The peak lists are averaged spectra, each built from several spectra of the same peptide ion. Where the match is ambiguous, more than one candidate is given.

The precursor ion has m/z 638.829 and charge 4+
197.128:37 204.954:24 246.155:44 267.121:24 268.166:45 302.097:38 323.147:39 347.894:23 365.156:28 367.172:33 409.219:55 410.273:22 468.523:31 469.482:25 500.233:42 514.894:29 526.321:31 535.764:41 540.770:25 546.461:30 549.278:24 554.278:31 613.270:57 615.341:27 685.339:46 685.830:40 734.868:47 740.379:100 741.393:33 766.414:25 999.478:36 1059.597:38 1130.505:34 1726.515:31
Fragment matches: y5 = 554.278, y7 +SV = 740.379, y9 +C[Carbamidomethyl]V = 999.478, y10 2+ +A = 535.764, y13 2+ +GEI = 685.339, y14 2+ +V = 734.868, b3 +GED = 302.097, b5 +VV = 500.233, internal PGL = 268.166, y13 2+ isotope = 685.830, y7 isotope = 741.393
Proposed sequence: GEDVVVPGLFAVGEIAC[Carbamidomethyl]VSVHGANR
Est. probability: 0.90
Next best: -
Monoisotopic mass: 2551.2853 Da
Share of listed intensity explained: 40%
Order not fixed by the main ion series: G1-D3, V6-A11, G13-I15, C17-V18, S19-V20, H21-R25

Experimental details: This sample is of Escherichia coli origin. The fragments were produced by HCD.